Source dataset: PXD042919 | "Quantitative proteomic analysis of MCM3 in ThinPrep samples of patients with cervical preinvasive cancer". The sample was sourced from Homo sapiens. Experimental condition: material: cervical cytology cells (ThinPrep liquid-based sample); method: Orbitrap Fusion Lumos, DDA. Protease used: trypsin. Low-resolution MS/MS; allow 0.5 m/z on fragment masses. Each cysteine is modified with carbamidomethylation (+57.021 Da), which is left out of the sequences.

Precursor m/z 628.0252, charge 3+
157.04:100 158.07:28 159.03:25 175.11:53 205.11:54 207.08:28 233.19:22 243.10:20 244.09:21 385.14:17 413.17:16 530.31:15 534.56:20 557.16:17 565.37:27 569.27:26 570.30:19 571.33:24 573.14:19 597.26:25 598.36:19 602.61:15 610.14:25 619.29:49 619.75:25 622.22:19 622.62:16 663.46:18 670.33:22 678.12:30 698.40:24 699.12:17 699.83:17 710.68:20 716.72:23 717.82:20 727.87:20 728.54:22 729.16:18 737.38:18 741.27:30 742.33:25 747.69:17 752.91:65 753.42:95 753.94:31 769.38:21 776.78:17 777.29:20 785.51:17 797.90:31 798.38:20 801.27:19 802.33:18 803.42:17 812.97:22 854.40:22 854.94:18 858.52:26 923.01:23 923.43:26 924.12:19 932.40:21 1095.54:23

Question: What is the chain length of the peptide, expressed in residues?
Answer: It has 17 residues.

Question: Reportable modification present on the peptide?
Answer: None.

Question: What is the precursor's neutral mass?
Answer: A neutral mass of 1881.054 Da follows from (m/z − 1.00728) × 3.

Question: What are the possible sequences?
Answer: AAQRGQELSRLEAAILR
Confidence: secure

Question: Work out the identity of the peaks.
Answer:
157.04 y1-H2O
175.11 y1
243.10 a3 or b5 2+
571.33 y10 2+
622.22 parent-H2O 3+
670.33 b12 2+
699.83 y12 2+
728.54 y13 2+
741.27 b7 or b14 2+
785.51 y7
797.90 b15 2+
854.94 b16 2+

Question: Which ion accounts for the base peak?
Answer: That peak, m/z 157.04, is y1-H2O: the last residue (R), charge 1+ after loss of water.